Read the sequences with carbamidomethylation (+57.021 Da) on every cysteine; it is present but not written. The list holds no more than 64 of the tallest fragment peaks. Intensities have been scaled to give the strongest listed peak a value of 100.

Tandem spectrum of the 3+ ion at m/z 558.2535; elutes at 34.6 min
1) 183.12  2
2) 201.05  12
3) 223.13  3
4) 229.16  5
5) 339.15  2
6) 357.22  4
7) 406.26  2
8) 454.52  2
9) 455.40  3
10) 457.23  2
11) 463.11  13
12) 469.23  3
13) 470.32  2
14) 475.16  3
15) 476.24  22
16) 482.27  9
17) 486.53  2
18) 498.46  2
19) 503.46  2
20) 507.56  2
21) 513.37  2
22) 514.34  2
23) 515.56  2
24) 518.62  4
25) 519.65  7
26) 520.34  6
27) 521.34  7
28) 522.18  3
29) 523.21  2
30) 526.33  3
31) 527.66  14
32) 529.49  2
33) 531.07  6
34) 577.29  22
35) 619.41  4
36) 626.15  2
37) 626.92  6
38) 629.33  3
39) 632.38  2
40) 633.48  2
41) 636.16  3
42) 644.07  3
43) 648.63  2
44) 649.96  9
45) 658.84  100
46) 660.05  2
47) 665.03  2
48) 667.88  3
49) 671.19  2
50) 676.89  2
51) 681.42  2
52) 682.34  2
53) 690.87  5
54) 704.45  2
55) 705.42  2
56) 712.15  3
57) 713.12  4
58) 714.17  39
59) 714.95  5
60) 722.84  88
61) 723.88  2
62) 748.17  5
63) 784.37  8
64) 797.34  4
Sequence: DLQYVEKM(ox)EN(deam)QMK
Estimated confidence: 90%
Also possible: DLQYVEKM(ox)ENQ(deam)MK 10%
The site of the modification is ambiguous.
Modifications: oxidation on M8 and deamidation on N10 | Chemical formula: C70H113N17O26S2 | Error: -5.8 ppm | Matched intensity: 56% | Cleavages seen: 8 of 12
Peak annotations under the best match: a2 at 201.05; b2 at 229.16; b3 at 357.22; y3 at 406.26; y7++ at 463.11; y11+++ at 482.27; b4 at 520.34; y4 at 521.34; y4 M+1 at 522.18; y8++ at 527.66; b5 at 619.41; y10-H2O++ at 649.96; y10++ at 658.84; y11++ at 722.84; y6 at 797.34

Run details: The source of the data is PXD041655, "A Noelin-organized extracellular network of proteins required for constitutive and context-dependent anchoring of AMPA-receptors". Species listed for the study: Mus musculus and Rattus norvegicus. Conditions of this sample: method: Orbitrap Elite, nanoLC-MS/MS, CID top-10, positive; genotype: wild type; treatment: affinity purification with anti-His-tag antibody. Cleavage enzyme: trypsin. Ion dissociation was performed by CID. Fragment tolerance: 0.5 m/z.